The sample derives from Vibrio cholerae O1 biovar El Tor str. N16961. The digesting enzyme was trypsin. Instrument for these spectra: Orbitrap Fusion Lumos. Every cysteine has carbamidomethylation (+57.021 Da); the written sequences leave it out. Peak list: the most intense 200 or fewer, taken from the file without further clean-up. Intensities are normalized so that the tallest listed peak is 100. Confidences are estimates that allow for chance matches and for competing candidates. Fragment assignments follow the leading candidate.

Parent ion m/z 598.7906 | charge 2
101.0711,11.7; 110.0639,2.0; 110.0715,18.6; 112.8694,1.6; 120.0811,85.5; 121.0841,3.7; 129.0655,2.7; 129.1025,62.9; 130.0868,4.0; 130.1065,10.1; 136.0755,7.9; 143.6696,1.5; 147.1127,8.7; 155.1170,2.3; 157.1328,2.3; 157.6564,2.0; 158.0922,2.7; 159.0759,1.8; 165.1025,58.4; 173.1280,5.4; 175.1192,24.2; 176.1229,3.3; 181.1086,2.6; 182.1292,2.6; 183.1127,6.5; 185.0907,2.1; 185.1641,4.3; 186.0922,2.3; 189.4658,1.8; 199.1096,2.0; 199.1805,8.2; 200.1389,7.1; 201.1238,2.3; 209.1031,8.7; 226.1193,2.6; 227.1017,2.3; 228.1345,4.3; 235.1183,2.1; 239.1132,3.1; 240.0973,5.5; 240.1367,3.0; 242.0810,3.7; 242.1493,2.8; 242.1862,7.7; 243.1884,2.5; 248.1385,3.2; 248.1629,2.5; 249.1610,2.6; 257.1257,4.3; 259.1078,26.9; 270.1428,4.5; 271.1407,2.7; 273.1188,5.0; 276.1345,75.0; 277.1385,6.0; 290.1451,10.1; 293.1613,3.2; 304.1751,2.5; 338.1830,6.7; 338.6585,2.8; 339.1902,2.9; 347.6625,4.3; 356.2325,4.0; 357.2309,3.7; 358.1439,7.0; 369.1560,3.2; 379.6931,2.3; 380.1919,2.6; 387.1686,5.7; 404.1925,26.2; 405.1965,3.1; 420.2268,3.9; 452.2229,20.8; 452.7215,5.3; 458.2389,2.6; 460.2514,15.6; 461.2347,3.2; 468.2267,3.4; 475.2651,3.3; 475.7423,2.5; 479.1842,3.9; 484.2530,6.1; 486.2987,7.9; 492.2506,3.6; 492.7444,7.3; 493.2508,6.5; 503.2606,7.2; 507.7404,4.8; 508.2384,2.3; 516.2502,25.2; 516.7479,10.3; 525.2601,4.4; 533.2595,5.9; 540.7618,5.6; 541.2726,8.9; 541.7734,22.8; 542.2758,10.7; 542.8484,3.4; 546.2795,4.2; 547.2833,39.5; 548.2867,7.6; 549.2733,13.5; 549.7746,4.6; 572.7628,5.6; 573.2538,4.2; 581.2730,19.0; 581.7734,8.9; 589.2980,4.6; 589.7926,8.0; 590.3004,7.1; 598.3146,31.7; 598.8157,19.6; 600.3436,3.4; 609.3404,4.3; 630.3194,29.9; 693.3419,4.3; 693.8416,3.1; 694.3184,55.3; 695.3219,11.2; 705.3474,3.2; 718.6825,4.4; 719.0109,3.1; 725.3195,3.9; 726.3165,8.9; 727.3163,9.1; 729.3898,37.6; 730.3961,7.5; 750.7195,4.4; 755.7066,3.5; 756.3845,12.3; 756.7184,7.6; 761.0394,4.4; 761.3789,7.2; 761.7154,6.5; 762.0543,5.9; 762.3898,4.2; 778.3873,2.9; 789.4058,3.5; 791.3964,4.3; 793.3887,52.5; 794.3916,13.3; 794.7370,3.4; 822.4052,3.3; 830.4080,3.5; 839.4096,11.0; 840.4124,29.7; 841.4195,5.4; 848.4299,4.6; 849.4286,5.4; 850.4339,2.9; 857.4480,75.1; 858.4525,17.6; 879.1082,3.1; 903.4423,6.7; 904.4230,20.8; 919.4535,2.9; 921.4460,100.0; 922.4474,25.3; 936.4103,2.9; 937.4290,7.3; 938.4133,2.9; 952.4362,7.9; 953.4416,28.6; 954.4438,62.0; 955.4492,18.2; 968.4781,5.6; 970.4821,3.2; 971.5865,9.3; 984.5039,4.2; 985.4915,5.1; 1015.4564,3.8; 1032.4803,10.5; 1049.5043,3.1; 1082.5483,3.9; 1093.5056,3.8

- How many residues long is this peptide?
  Number of residues: 10.

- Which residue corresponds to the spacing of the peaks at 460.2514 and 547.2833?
  The spacing comes out at 87.0319. That corresponds to serine (S), residue mass 87.0320.

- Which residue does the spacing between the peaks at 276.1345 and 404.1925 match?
  The gap equals 128.0580 and corresponds to glutamine (Q), which has a residue mass of 128.0586.

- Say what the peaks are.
  175.1192 y1, 290.1451 y2, 460.2514 y4, 547.2833 y5, 694.3184 y6, 347.6625 y6²⁺, 793.3887 y7, 921.4460 y8, 1049.5043 y9, 525.2601 y9²⁺, 276.1345 b2, 404.1925 b3, 503.2606 b4, 158.0922 y1-NH3, 273.1188 y2-NH3, 630.3194 y6-CH4SO, 338.6585 y6-H2O²⁺, 729.3898 y7-CH4SO, 857.4480 y8-CH4SO, 903.4423 y8-H2O, 904.4230 y8-NH3, 452.2229 y8-H2O²⁺, 1032.4803 y9-NH3, 516.2502 y9-H2O²⁺, 259.1078 b2-NH3, 387.1686 b3-NH3, 248.1385 a2, 475.2651 a4, 200.1389 internal QV-CO, 228.1345 internal QV, 257.1257 internal QQ, 101.0711 imm(Q), 120.0811 imm(F), 121.0841 imm(F) M+1, 176.1229 y1 M+1, 277.1385 b2 M+1, 405.1965 b3 M+1, 452.7215 y8-H2O²⁺ M+1, 516.7479 y9-H2O²⁺ M+1, 548.2867 y5 M+1, 695.3219 y6 M+1, 730.3961 y7-CH4SO M+1, 794.3916 y7 M+1, 858.4525 y8-CH4SO M+1, 922.4474 y8 M+1

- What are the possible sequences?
  FQQVM[Oxidation]SGIDR (prob. 0.99)

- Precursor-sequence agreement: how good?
  Using the theoretical m/z of 598.7901, one obtains an error of +0.9 ppm.